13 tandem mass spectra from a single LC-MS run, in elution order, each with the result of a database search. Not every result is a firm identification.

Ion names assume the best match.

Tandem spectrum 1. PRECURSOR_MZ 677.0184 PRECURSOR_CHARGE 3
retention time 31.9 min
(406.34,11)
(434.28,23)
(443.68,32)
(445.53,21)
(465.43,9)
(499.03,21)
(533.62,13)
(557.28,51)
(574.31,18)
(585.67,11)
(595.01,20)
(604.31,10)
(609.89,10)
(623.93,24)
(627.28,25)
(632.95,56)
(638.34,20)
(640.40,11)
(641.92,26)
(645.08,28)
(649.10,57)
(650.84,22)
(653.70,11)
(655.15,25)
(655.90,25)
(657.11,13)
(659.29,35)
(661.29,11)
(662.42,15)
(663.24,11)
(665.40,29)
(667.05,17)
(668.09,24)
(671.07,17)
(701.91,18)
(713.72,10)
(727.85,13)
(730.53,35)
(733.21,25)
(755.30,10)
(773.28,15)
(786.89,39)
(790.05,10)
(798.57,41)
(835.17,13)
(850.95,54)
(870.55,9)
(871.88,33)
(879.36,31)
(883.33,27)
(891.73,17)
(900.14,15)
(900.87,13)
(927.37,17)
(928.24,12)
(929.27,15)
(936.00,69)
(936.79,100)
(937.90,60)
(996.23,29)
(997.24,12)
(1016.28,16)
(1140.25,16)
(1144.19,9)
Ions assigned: y6 627.28 | y7 +Q 755.30 | y9 +GA 883.33 | y10 +P(ox) 996.23 | y10++ 499.03 | y12 +GS 1140.25 | y13++ +R 649.10 | y16++ +P(ox)GE 798.57 | y17++ +F 871.88 | b2 +(tmt)-GF 434.28 | b4 +P(ox)G 604.31 | b5 +E 733.21 | b12++ 701.91 | b13++ +G 730.53 | b14++ +L 786.89 | b15++ +Q 850.95 | b16++ +G 879.36 | prec-H2O+++ 671.07 | y10 M+1 997.24
Best candidate: (tmt)-GFP(ox)GERGSP(ox)GAQGLQGPR
Posterior probability: 70%

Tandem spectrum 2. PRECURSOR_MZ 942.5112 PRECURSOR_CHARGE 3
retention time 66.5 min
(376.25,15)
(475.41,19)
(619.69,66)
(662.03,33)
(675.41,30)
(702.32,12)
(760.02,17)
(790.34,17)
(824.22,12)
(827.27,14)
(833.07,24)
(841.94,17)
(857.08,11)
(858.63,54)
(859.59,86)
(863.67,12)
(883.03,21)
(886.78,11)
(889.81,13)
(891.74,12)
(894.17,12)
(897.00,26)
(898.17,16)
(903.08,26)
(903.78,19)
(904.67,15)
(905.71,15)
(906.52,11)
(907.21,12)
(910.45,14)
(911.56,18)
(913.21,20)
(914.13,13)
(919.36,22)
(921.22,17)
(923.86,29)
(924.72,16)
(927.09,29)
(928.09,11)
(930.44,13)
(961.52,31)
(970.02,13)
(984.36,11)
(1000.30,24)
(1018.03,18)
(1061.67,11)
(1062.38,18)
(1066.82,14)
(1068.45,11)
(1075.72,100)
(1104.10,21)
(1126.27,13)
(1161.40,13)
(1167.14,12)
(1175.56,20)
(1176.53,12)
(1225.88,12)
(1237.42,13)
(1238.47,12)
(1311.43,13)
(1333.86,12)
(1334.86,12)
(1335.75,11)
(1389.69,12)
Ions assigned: y1 +K(tmt) 376.25 | y2 +V 475.41 | y4 +TV 675.41 | y5 +D 790.34 | y10 1389.69 | y14++ 913.21 | y17++ +P(ox)GQ 1062.38 | b5 702.32 | b8 +P(ox)GQ 1000.30 | b11++ +HGQ 662.03 | b14++ +ITQ 833.07 | b15++ +Q 897.00 | b16++ +E 961.52 | b17++ +L 1018.03 | b18++ +D 1075.72 | b19++ +T 1126.27 | b20++ +V 1175.56 | b13-H2O++ 760.02
Best candidate: (tmt)-RGAGMP(ox)GQHGQITQQELDTVVK(tmt) isolated at M+1
Posterior probability: 90%
Could also be: (tmt)-RGAGM(ox)PGQHGQITQQELDTVVK(tmt) isolated at M+1 (5%)
The site of the modification is ambiguous.

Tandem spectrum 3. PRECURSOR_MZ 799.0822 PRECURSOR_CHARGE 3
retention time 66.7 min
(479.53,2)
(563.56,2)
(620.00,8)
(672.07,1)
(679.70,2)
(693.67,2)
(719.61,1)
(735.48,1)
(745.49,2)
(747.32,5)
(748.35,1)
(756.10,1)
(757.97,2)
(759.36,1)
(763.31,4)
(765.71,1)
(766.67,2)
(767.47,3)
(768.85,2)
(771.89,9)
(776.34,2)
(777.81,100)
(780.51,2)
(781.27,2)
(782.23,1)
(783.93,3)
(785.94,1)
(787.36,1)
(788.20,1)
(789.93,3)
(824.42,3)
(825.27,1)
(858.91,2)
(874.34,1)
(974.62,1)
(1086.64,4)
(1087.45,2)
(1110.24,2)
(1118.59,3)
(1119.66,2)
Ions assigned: y6 747.32 | b5++ 479.53 | b7++ +PA 563.56 | b8++ +I 620.00 | b9++ +F 693.67 | b11++ +M(ox)D 824.42 | y6 M+1 748.35
Best candidate: (tmt)-AGQNK(tmt)PAIFM(ox)DC(cam)GFHAR isolated at M+1
Posterior probability: 40%

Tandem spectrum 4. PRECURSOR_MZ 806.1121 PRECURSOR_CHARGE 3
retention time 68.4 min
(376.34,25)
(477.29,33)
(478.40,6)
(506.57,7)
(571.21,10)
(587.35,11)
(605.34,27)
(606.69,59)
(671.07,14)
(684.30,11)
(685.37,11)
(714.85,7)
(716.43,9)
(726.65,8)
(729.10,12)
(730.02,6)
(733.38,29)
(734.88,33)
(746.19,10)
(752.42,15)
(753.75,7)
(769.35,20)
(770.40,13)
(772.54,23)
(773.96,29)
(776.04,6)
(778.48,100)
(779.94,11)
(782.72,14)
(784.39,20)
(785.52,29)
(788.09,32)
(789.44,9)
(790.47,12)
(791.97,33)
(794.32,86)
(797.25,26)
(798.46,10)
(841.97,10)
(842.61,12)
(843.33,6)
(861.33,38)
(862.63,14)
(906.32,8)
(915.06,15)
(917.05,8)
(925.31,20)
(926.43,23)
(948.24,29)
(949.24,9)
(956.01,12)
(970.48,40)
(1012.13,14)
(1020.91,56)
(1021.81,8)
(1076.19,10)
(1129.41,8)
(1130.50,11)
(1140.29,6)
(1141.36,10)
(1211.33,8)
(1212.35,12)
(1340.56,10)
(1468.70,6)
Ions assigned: y1 +K(tmt) 376.34 | y2 +T 477.29 | y3 +Q 605.34 | y4 +Q 733.38 | y6 +GA 861.33 | y7 +S 948.24 | y12++ 746.19 | b5 684.30 | b6 +L 797.25 | b7 +Q 925.31 | b9 +SQ(deam) 1141.36 | b10++ +A 606.69 | b11 +Q 1340.56 | b11++ 671.07 | b12 +Q 1468.70 | b12++ 734.88 | b13++ +S 778.48 | b15++ +GA 842.61 | b16++ +Q 906.32 | b17++ +Q 970.48 | b18++ +T 1020.91 | y3-H2O 587.35 | y6-H2O 843.33 | b18-H2O++ 1012.13 | b4 or b9++ 571.21 | b13-H2O++ or a6 769.35 | y2 M+1 478.40 | y7 M+1 949.24
Best candidate: (tmt)-AAAQLLQSQ(deam)AQQSGAQQTK(tmt)
Posterior probability: 30%
Could also be: (tmt)-AAAQ(deam)LLQSQAQQSGAQQTK(tmt) (25%); (tmt)-AAAQLLQSQAQ(deam)QSGAQQTK(tmt) (20%); (tmt)-AAAQLLQ(deam)SQAQQSGAQQTK(tmt) (15%)
The site of the modification is ambiguous.

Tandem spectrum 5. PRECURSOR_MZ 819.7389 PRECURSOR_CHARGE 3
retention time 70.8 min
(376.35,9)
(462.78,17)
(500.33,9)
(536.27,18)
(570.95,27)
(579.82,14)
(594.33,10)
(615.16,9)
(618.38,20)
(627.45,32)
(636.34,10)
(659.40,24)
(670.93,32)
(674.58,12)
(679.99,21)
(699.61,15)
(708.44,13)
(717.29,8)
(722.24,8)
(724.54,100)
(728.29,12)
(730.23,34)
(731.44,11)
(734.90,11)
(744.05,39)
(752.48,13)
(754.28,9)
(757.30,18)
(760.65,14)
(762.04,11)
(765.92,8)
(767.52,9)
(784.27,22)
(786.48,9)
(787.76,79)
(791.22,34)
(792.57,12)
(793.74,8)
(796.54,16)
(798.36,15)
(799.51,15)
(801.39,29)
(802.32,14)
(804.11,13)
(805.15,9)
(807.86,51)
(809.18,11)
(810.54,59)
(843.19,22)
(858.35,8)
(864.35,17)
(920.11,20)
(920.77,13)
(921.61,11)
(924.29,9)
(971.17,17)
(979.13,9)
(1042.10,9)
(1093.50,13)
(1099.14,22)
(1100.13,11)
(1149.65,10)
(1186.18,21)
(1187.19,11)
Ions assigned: y5 615.16 | y6 +D 730.23 | y7 +I 843.19 | y8 +Q 971.17 | y9 +A 1042.10 | y10 +G 1099.14 | y11 +S 1186.18 | y14++ +FSL 767.52 | b4 722.24 | b5 +S 809.18 | b6 +N(deam) 924.29 | b6++ 462.78 | b7++ +F 536.27 | b8++ +S 579.82 | b9++ +L 636.34 | b10++ +S 679.99 | b11++ +G 708.44 | b12++ +A 744.05 | b13++ +Q 807.86 | b14++ +I 864.35 | b18++ 1093.50 | b5-H2O 791.22 | y10 M+1 1100.13 | y11 M+1 1187.19
Best candidate: (tmt)-NLHQSN(deam)FSLSGAQIDDNNPR
Posterior probability: 80%
Could also be: (tmt)-NLHQ(deam)SNFSLSGAQIDDNNPR (10%); (tmt)-N(deam)LHQSNFSLSGAQIDDNNPR (10%)
The site of the modification is ambiguous.

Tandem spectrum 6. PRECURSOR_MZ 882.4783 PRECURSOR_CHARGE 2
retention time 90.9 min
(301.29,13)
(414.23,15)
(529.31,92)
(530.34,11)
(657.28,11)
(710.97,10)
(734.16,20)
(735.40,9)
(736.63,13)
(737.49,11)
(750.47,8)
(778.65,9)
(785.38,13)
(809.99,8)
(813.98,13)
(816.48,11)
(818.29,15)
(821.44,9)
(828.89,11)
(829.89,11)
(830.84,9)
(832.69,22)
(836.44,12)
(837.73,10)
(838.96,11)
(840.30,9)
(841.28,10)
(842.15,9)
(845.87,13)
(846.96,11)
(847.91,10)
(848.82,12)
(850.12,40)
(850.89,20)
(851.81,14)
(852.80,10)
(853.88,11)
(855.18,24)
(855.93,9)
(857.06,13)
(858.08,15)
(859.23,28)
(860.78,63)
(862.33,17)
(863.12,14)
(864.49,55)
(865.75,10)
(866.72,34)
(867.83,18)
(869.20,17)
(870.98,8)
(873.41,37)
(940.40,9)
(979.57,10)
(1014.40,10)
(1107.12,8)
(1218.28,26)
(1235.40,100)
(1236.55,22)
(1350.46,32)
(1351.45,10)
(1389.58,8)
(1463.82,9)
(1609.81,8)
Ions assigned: y6 750.47 | y7 +A 821.44 | y9 +TG 979.57 | y11 +QQ 1235.40 | y12 +N(deam) 1350.46 | y13 +I 1463.82 | b1 +(tmt)-A 301.29 | b2 +I 414.23 | b3 +N(deam) 529.31 | b4 +Q 657.28 | b5 +Q 785.38 | b8 +TGA 1014.40 | b11 +FVE 1389.58 | prec-H2O++ 873.41 | b3 M+1 530.34 | y11 M+1 1236.55 | y12 M+1 1351.45
Best candidate: (tmt)-AIN(deam)QQTGAFVEISR
Posterior probability: 98%

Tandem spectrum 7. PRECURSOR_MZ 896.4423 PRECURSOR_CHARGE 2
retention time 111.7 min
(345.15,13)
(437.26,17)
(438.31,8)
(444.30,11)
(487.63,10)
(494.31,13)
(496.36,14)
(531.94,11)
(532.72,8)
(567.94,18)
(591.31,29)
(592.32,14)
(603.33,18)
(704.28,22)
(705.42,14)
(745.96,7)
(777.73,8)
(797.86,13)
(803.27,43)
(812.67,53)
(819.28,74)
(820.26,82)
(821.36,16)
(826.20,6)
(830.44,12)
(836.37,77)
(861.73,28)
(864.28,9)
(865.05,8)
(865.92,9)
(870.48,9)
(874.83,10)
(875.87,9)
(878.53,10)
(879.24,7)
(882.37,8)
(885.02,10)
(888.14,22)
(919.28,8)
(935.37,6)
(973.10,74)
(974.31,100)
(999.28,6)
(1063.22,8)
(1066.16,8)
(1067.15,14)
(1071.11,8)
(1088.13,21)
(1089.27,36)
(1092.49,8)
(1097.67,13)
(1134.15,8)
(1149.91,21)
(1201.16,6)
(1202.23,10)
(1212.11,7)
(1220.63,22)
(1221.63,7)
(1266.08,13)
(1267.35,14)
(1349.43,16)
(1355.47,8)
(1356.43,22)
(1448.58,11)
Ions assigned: y3 +YVR 437.26 | y8 973.10 | y9 +N(deam) 1088.13 | b1 +(tmt)-D 345.15 | b2 +V 444.30 | b3 +F 591.31 | b4 +L 704.28 | b5 +N(deam) 819.28 | b10 1355.47 | y9-NH3 1071.11 | a7 935.37 | prec-NH3++ 888.14 | b3 M+1 592.32
Best candidate: (tmt)-DVFLN(deam)GSYNDYVR
Posterior probability: 75%
Could also be: (tmt)-DVFLNGSYN(deam)DYVR (20%)
The site of the modification is ambiguous.

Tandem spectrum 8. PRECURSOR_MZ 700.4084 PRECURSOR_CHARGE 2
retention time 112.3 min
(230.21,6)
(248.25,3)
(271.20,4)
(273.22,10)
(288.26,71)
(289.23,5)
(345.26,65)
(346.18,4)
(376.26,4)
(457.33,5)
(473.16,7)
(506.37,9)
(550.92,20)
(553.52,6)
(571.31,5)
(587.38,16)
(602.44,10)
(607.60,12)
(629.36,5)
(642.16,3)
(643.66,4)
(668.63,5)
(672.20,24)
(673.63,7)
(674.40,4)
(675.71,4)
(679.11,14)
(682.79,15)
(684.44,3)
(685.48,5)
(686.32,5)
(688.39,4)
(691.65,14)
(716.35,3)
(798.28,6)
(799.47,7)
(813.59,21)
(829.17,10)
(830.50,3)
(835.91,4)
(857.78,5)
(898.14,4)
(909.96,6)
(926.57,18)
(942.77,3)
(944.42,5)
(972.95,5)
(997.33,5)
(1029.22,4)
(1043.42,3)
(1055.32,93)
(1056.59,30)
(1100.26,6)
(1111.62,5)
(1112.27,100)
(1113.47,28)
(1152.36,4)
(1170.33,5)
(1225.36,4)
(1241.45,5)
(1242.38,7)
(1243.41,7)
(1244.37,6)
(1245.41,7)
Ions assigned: y2 +LR 288.26 | y7 813.59 | b1 +(tmt)-N(deam) 345.26 | b7 926.57 | y2-NH3 271.20 | y4-NH3 457.33 | b4 or y5 587.38 | prec-H2O++ 691.65
Best candidate: (tmt)-N(deam)GGQILIADLR
Posterior probability: 95%

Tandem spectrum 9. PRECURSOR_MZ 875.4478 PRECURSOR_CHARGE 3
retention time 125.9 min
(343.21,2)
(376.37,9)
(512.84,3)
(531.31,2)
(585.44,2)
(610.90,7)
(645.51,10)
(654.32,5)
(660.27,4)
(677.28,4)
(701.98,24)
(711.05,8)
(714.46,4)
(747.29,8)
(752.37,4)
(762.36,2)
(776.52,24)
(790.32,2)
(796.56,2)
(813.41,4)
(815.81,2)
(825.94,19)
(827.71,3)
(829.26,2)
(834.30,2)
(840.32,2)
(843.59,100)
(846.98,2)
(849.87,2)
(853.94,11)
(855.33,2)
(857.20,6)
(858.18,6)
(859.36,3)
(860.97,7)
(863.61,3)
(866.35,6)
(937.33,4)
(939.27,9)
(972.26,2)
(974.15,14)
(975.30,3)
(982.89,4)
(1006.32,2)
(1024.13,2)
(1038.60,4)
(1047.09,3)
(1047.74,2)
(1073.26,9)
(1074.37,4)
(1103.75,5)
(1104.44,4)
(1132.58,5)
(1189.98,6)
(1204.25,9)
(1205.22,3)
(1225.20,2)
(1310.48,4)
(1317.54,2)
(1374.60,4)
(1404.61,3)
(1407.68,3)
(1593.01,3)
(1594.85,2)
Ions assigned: y6 660.27 | y7 +S 747.29 | y9 +VQ 974.15 | y10 +V 1073.26 | y11 +M 1204.25 | y12 +I 1317.54 | y13 +S 1404.61 | b5++ 376.37 | b8 +ANS 1024.13 | b11++ +PVS 654.32 | b12++ +I 711.05 | b13++ +M 776.52 | b14++ +V 825.94 | b16++ +VQ 939.27 | b17++ +S 982.89 | b21++ 1189.98 | y8-H2O 857.20 | b8-H2O 1006.32 | b11-H2O++ or b11-NH3++ 645.51 | y9 M+1 975.30 | y10 M+1 1074.37 | y11 M+1 1205.22
Best candidate: (tmt)-N(deam)GNHVANSPVSIMVVQSEIGDAR
Posterior probability: 75%
Could also be: (tmt)-NGN(deam)HVANSPVSIMVVQSEIGDAR (10%); (tmt)-NGNHVAN(deam)SPVSIMVVQSEIGDAR (10%)
The site of the modification is ambiguous.

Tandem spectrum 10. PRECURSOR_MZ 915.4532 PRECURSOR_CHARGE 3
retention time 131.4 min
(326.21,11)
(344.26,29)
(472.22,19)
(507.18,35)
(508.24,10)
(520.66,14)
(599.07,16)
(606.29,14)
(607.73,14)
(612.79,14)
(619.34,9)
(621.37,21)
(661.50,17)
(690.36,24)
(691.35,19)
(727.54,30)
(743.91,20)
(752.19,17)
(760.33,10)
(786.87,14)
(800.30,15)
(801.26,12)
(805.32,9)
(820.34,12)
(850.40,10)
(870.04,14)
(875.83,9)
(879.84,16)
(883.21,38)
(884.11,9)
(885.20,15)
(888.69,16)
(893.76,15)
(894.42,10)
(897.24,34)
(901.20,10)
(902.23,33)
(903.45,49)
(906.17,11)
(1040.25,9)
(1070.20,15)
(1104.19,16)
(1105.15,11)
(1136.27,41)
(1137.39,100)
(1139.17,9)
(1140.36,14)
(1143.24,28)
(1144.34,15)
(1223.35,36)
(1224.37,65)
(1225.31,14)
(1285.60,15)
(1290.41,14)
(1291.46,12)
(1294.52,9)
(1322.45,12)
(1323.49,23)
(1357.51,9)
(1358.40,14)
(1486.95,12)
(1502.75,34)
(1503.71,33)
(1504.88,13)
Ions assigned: nothing assigned
Best candidate: unassigned

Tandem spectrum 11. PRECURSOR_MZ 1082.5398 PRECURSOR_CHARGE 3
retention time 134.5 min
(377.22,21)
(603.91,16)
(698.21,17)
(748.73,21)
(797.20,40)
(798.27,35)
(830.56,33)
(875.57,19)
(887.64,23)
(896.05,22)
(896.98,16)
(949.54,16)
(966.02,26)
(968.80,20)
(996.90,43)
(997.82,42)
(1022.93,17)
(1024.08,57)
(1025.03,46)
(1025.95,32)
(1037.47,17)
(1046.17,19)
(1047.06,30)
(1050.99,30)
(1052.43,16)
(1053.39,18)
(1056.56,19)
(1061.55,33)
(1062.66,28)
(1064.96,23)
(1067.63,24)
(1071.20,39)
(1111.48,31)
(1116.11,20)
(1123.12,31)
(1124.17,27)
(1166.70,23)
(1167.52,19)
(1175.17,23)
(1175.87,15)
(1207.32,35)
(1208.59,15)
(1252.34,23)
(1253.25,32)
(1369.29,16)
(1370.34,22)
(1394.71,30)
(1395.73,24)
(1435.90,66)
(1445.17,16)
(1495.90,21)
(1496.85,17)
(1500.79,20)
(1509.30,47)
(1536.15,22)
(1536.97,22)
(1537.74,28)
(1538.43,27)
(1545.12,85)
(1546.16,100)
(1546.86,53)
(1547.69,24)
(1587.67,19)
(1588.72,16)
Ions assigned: y7++ 603.91 | y9 +GM 1394.71 | y13++ 968.80 | y14++ +G 996.90 | y15++ +E 1061.55 | y16++ +V 1111.48 | y17++ +Q 1175.17 | y20++ +C(cam)EV 1369.29 | b1 +(tmt)-F 377.22 | b4 +MC(cam)E 797.20 | b5 +V 896.05 | b6 +Q 1024.08 | b7 +V 1123.12 | b8 +E 1252.34 | b12++ 875.57 | y15-H2O++ 1052.43 | b5 M+1 896.98 | b6 M+1 1025.03 | b7 M+1 1124.17 | y9 M+1 1395.73
Best candidate: (tmt)-FMC(cam)EVQVEGYNYTGMGNSTNK(tmt)K(tmt) isolated at M+1
Posterior probability: 55%
Could also be: (tmt)-FMC(cam)EVQVEGYNYTGMGNSTN(deam)K(tmt)K(tmt) (10%); (tmt)-FMC(cam)EVQVEGYNYTGMGN(deam)STNK(tmt)K(tmt) (5%); (tmt)-FMC(cam)EVQVEGYN(deam)YTGMGNSTNK(tmt)K(tmt) (5%)

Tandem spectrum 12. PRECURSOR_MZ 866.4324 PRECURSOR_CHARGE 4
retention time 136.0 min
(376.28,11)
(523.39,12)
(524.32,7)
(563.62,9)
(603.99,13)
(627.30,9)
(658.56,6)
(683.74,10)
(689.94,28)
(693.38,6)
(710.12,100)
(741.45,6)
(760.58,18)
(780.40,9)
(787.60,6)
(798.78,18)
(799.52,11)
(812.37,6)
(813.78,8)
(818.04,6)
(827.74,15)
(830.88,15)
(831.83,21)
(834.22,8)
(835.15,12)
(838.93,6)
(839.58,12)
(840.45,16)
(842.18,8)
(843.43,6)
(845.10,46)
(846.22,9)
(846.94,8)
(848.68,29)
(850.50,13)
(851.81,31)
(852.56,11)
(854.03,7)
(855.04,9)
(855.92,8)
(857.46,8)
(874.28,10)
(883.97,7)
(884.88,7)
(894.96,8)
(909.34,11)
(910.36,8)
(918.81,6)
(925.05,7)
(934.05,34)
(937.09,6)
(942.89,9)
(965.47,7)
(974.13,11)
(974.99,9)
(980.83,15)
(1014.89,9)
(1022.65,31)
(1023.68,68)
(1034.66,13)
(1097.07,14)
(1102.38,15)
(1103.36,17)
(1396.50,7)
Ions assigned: y1 +K(tmt) 376.28 | y2 +F 523.39 | y4 +GL 693.38 | y5 +S 780.40 | y6 +E 909.34 | y8++ +C(cam)D(na) 603.99 | y10++ +PD 710.12 | y12++ +YD 848.68 | y14++ +GL 934.05 | b2 +(tmt)-AK(tmt) 658.56 | b7++ 563.62 | b8++ +Q 627.30 | b10++ +NN 741.45 | b12++ +DG 827.74 | b13++ +L 883.97 | b14++ +Y 965.47 | b15++ +D 1022.65 | y14-H2O++ 925.05
Best candidate: (tmt)-AK(tmt)PEGALQNNDGLYDPDC(cam)DESGLFK(tmt) with a sodium ion in place of a proton (+21.982 Da); the site is not settled
Posterior probability: 90%

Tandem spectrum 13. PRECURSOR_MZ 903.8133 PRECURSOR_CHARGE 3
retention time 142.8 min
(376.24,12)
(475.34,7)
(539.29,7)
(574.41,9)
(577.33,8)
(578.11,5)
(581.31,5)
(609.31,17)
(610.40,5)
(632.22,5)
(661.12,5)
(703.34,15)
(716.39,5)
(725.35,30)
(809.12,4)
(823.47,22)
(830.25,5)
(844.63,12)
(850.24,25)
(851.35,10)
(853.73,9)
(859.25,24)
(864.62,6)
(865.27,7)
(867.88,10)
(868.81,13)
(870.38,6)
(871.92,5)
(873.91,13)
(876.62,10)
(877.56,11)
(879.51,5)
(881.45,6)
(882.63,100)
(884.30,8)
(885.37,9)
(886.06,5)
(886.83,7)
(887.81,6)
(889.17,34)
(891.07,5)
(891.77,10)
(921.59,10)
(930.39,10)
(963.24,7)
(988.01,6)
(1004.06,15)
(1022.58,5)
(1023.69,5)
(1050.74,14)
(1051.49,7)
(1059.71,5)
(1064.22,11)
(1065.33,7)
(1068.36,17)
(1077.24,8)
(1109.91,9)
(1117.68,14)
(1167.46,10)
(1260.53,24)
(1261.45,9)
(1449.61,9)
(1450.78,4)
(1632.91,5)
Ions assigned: y1 +K(tmt) 376.24 | y2 +V 475.34 | y3 +V 574.41 | y4 +E 703.34 | y5 +F 850.24 | y9 1260.53 | y13 1632.91 | y17++ 1050.74 | b4 609.31 | b8 1077.24 | b8++ 539.29 | b10++ +GE 632.22 | b12 +GE 1449.61 | b12++ 725.35 | b14++ +PV 823.47 | b15++ +T 873.91 | b16++ +L 930.39 | b17++ +F 1004.06 | b18++ +E 1068.36 | b20++ +VV 1167.46 | b12-H2O++ 716.39 | b16-H2O++ 921.59 | b4 M+1 610.40 | y5 M+1 851.35 | y9 M+1 1261.45 | b12 M+1 1450.78
Best candidate: (tmt)-ANGHPQQN(deam)GEGEPVTLFEVVK(tmt)
Posterior probability: 90%
Could also be: (tmt)-AN(deam)GHPQQNGEGEPVTLFEVVK(tmt) (5%)
The site of the modification is ambiguous.

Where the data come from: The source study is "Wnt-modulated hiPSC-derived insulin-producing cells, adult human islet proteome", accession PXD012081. Organism: Homo sapiens. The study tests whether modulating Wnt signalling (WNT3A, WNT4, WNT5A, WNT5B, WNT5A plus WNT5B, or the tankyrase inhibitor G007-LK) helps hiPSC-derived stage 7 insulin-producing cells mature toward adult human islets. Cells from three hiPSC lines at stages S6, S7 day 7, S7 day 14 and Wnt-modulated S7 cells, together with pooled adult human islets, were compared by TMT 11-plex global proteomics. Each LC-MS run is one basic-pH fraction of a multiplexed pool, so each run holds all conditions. Conditions of this sample: run type: fraction series; material: hiPSC-derived pancreatic endocrine cells and adult pancreatic islets (mixed in TMT pool); extract: basic pH reversed-phase peptide fraction. Digestion enzyme: trypsin. Run on Orbitrap Fusion, fragmented with CID. The fragment scans are low resolution (about ±0.5 m/z).